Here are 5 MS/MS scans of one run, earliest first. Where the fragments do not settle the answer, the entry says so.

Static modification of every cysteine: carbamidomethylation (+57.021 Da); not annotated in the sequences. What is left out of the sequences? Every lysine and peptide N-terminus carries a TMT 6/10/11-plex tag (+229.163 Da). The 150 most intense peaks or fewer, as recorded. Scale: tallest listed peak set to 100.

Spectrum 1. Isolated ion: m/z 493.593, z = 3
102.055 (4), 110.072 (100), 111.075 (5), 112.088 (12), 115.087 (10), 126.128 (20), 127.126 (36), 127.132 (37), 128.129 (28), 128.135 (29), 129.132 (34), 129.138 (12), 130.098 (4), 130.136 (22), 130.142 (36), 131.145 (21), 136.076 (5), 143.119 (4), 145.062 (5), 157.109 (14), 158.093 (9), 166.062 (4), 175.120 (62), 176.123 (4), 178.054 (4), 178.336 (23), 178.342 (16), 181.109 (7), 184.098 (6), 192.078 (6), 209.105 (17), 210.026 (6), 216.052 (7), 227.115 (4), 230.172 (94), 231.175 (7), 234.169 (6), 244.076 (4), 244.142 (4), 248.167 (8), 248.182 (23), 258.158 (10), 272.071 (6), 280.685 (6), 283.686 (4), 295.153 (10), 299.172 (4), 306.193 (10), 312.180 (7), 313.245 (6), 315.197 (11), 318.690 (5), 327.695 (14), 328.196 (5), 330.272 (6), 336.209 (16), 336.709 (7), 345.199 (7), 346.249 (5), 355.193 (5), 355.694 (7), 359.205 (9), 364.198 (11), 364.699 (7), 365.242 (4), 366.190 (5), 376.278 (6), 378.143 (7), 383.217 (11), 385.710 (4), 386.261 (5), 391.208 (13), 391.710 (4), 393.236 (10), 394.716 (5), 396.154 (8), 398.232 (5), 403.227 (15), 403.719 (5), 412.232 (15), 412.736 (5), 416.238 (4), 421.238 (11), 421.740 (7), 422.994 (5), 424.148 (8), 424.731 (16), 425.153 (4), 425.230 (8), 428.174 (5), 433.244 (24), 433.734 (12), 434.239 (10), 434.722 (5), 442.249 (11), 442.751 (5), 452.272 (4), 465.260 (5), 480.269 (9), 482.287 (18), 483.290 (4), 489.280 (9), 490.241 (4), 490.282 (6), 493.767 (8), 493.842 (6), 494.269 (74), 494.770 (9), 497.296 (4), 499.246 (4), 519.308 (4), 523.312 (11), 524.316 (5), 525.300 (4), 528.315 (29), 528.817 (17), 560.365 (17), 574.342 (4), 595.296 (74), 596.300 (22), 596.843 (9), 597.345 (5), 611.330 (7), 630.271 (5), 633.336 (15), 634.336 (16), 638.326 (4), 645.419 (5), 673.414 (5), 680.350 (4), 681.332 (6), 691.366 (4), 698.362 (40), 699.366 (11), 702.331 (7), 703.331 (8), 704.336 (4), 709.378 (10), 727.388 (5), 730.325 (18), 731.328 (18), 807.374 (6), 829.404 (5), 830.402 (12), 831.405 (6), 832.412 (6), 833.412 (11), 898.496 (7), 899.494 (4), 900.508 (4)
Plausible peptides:
#1 YSDPDRRPSR with an M+1 precursor (0.90)
PTMs: only the fixed ones
Calculated monoisotopic mass: 1476.7636 Da
From protein: Putative transmembrane protein INAFM1 (INAFM1, C9JVW0)
Protein's organism: Homo sapiens
Observed mass: 1477.757 Da (M+1 peak)
Peaks accounted for:
* 175.120 = y1
* 359.205 = y3
* 258.158 = y4++
* 336.209 = y5++
* 442.249 = y7++
* 393.236 = b1
* 480.269 = b2
* 595.296 = b3
* 807.374 = b5
* 157.109 = y1-H2O
* 158.093 = y1-NH3
* 244.142 = y2-H2O
* 497.296 = y4-H2O
* 327.695 = y5-NH3++
* 433.244 = y7-H2O++
* 433.734 = y7-NH3++
* 365.242 = a1
* 452.272 = a2
* 709.378 = internal-PDRRPS
* 112.088 = imm(R-NH3)
* 136.076 = imm(Y)
* 230.172 = cleaved tag
* 126.128 = tag reporter
* 127.126 = tag reporter
* 127.132 = tag reporter
* 128.129 = tag reporter
* 128.135 = tag reporter
* 129.132 = tag reporter
* 129.138 = tag reporter
* 130.136 = tag reporter
* 130.142 = tag reporter
* 131.145 = tag reporter
* 176.123 = y1 isotope
* 231.175 = cleaved tag isotope
* 328.196 = y5-NH3++ isotope
* 336.709 = y5++ isotope
* 434.239 = y7-NH3++ isotope
* 442.751 = y7++ isotope
* 596.300 = b3 isotope

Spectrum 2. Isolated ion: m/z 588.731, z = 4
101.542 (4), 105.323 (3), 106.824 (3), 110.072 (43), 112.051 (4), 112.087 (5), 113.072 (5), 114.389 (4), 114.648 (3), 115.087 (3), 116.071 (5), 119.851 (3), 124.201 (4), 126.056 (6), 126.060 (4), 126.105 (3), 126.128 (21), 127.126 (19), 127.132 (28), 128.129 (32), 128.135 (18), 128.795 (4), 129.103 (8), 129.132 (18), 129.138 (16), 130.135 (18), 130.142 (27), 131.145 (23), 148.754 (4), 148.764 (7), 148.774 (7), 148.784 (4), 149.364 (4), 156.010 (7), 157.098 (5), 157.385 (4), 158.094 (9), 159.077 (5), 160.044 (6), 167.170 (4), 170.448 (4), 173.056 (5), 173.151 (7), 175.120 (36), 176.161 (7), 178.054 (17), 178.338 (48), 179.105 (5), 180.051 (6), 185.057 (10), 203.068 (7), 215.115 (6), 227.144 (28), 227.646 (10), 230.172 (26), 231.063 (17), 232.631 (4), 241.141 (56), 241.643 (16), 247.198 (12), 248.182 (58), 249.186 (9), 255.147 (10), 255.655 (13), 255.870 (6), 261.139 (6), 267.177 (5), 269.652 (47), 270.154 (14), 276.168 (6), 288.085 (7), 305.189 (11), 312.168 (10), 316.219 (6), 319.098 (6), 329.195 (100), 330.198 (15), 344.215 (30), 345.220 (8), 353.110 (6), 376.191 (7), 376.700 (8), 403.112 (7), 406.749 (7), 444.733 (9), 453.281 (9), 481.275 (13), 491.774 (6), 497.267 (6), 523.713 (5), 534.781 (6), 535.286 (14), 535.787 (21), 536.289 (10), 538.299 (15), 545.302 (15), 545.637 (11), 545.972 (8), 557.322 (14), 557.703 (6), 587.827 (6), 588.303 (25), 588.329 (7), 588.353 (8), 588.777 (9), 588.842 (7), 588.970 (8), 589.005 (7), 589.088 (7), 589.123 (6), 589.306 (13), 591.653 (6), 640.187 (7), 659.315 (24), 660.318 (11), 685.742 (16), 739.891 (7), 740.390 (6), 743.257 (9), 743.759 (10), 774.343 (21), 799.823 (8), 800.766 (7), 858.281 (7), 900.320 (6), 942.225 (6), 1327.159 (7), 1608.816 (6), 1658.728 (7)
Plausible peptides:
#1 NHGVDDDGDDDGDDGGTDGPR + a sodium ion in place of a proton (+21.982 Da) (site open) (0.90)
From protein: SPARC-like protein 1 (SPARCL1, Q14515)
Protein's organism: Homo sapiens
Observed mass: 2350.895 Da
Peaks accounted for:
* 175.120 = y1
* 329.195 = y3
* 659.315 = y7
* 774.343 = y8
* 685.742 = y14++
* 743.257 = y15++
* 800.766 = y16++
* 858.281 = y17++
* 344.215 = b1
* 481.275 = b2
* 241.141 = b2++
* 538.299 = b3
* 269.652 = b3++
* 376.700 = b5++
* 158.094 = y1-NH3
* 255.147 = y2-NH3
* 312.168 = y3-NH3
* 261.139 = b3-NH3++
* 316.219 = a1
* 453.281 = a2
* 129.103 = internal-GV-CO
* 157.098 = internal-GV
* 159.077 = internal-GT
* 173.056 = internal-DG
* 203.068 = internal-DD-CO
* 231.063 = internal-DD
* 288.085 = internal-DDG
* 403.112 = internal-DDDG
* 110.072 = imm(H)
* 112.087 = imm(R-NH3)
* 230.172 = cleaved tag
* 126.128 = tag reporter
* 127.126 = tag reporter
* 127.132 = tag reporter
* 128.129 = tag reporter
* 128.135 = tag reporter
* 129.132 = tag reporter
* 129.138 = tag reporter
* 130.135 = tag reporter
* 130.142 = tag reporter
* 131.145 = tag reporter
* 241.643 = b2++ isotope
* 270.154 = b3++ isotope
* 330.198 = y3 isotope
* 345.220 = b1 isotope
* 660.318 = y7 isotope
* 743.759 = y15++ isotope

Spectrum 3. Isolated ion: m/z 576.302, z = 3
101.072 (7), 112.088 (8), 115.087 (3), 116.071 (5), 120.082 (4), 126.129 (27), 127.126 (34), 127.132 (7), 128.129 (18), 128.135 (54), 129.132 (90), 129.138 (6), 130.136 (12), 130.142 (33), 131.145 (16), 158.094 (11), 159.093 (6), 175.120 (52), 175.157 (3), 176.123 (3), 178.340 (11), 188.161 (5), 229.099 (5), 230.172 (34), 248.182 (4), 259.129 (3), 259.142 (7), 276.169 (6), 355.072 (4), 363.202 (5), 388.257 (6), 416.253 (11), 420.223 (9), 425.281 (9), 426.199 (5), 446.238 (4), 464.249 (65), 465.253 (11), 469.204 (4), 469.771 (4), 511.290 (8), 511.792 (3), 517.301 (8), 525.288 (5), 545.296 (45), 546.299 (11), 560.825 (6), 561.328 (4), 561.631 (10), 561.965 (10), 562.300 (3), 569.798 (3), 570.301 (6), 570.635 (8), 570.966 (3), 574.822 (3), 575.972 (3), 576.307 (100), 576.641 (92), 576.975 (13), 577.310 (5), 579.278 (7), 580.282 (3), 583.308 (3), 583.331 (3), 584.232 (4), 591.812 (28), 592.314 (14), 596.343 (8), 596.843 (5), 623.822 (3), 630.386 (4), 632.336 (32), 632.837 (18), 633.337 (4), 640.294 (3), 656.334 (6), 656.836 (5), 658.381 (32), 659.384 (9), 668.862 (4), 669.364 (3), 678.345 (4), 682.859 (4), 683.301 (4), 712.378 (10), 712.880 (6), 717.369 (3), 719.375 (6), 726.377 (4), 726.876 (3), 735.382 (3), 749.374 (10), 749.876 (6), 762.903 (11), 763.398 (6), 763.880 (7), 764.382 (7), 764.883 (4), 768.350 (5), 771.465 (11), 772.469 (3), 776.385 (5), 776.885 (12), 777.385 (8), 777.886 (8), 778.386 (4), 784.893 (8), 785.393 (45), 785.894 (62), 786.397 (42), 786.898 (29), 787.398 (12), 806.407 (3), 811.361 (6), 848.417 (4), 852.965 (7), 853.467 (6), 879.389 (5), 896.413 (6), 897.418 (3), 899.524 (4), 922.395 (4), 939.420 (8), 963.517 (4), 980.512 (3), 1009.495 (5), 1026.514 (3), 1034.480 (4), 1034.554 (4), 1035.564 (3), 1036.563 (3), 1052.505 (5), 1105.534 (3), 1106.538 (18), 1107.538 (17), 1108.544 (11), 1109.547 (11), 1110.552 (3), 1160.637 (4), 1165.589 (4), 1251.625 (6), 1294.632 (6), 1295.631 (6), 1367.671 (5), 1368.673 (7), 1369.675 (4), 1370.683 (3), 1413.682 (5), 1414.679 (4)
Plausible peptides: unassigned
Observed mass: 1725.884 Da

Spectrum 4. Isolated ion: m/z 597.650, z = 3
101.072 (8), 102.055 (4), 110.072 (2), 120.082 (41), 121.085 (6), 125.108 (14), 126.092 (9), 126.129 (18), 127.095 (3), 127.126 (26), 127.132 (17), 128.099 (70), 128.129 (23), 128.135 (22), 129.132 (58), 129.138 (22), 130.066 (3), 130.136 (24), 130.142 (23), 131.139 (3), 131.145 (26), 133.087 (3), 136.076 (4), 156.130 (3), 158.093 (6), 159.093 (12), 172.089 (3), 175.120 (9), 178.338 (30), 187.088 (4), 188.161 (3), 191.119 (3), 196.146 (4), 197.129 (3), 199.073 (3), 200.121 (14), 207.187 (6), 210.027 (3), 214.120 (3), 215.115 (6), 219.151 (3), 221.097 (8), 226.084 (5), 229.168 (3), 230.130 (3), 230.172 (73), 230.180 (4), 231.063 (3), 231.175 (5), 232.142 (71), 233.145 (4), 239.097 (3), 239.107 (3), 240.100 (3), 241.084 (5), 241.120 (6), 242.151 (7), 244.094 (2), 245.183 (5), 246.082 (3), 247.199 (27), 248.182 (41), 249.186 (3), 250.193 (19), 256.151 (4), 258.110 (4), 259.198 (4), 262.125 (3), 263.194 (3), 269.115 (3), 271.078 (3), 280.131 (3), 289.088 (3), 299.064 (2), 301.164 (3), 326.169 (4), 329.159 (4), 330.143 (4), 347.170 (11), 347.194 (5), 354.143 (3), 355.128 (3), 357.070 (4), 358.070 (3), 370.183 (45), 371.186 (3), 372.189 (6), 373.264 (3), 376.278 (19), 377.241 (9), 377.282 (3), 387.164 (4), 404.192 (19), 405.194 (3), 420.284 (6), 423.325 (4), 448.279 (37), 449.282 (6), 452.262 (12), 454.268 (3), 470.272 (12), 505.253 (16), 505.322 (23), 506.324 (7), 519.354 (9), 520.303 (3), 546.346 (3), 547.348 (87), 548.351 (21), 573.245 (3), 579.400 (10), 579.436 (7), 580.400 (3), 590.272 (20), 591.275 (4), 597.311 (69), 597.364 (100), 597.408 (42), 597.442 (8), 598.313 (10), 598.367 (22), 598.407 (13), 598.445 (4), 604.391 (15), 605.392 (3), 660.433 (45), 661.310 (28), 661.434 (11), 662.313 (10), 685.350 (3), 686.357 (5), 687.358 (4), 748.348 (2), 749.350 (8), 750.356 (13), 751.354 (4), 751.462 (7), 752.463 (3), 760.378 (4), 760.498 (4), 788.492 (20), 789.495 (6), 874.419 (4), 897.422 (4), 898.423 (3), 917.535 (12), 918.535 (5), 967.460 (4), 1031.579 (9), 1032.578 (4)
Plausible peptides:
#1 FAVLQENVAWGN(+0.98)GR (0.99)
PTMs: deamidation on N12
Calculated monoisotopic mass: 1789.9314 Da
From protein: IgGFc-binding protein (FCGBP, Q9Y6R7)
Protein's organism: Homo sapiens
Observed mass: 1789.928 Da
Peaks accounted for:
* 175.120 = y1
* 232.142 = y2
* 347.170 = y3
* 404.192 = y4
* 590.272 = y5
* 661.310 = y6
* 760.378 = y7
* 874.419 = y8
* 377.241 = b1
* 448.279 = b2
* 547.348 = b3
* 660.433 = b4
* 788.492 = b5
* 917.535 = b6
* 1031.579 = b7
* 158.093 = y1-NH3
* 215.115 = y2-NH3
* 329.159 = y3-H2O
* 330.143 = y3-NH3
* 387.164 = y4-NH3
* 573.245 = y5-NH3
* 420.284 = a2
* 519.354 = a3
* 760.498 = a5
* 214.120 = internal-NV
* 226.084 = internal-EN-H2O
* 240.100 = internal-QE-H2O
* 242.151 = internal-LQ
* 244.094 = internal-EN
* 258.110 = internal-QE
* 101.072 = imm(Q)
* 102.055 = imm(E)
* 120.082 = imm(F)
* 159.093 = imm(W)
* 230.172 = cleaved tag
* 126.129 = tag reporter
* 127.126 = tag reporter
* 127.132 = tag reporter
* 128.129 = tag reporter
* 128.135 = tag reporter
* 129.132 = tag reporter
* 129.138 = tag reporter
* 130.136 = tag reporter
* 130.142 = tag reporter
* 131.139 = tag reporter
* 131.145 = tag reporter
* 121.085 = imm(F) isotope
* 231.175 = cleaved tag isotope
* 233.145 = y2 isotope
* 405.194 = y4 isotope
* 449.282 = b2 isotope
* 548.351 = b3 isotope
* 591.275 = y5 isotope
* 661.434 = b4 isotope
* 662.313 = y6 isotope
* 789.495 = b5 isotope
* 918.535 = b6 isotope
* 1032.578 = b7 isotope

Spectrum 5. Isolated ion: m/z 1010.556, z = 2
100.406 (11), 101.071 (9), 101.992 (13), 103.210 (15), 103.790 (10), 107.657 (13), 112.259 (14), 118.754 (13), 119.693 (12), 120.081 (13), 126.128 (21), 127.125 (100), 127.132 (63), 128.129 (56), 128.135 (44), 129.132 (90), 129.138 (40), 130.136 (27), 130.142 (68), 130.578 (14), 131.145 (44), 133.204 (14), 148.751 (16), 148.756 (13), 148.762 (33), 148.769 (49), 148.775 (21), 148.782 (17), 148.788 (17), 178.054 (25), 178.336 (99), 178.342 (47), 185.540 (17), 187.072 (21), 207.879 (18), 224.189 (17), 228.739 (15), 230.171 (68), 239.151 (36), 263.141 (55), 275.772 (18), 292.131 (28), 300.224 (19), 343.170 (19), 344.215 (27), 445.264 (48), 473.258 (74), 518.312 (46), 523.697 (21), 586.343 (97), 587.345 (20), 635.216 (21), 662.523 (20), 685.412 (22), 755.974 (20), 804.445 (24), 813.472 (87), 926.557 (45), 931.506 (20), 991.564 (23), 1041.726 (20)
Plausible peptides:
#1 NELVQLYQVGEVRPF (0.99)
PTMs: only the fixed ones
Calculated monoisotopic mass: 2019.0992 Da
Observed mass: 2019.097 Da
Termini: one end was not made by the enzyme
Peaks accounted for:
* 263.141 = y2
* 518.312 = y4
* 931.506 = y8
* 344.215 = b1
* 473.258 = b2
* 586.343 = b3
* 685.412 = b4
* 813.472 = b5
* 926.557 = b6
* 445.264 = a2
* 101.071 = imm(Q)
* 120.081 = imm(F)
* 230.171 = cleaved tag
* 126.128 = tag reporter
* 127.125 = tag reporter
* 127.132 = tag reporter
* 128.129 = tag reporter
* 128.135 = tag reporter
* 129.132 = tag reporter
* 129.138 = tag reporter
* 130.136 = tag reporter
* 130.142 = tag reporter
* 131.145 = tag reporter
* 587.345 = b3 isotope

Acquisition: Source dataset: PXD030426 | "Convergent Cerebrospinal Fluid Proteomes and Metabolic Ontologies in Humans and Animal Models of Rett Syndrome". Species listed for the study: Homo sapiens and Rattus norvegicus. The study compares proteomes of wild type and Mecp2 knockout rat cortex, hippocampus and cerebrospinal fluid at postnatal day 25, cerebrospinal fluid of Rett syndrome patients before and after recombinant IGF-1 treatment, and LUHMES neurons carrying Mecp2 knockout or disease-associated point mutations. Tissue and cell samples were TMT-labelled; cerebrospinal fluid was measured label-free. Only two TMT pooled runs are deposited here. The proteins were cleaved with trypsin. Mass spectrometer Orbitrap Fusion Lumos, fragmentation HCD.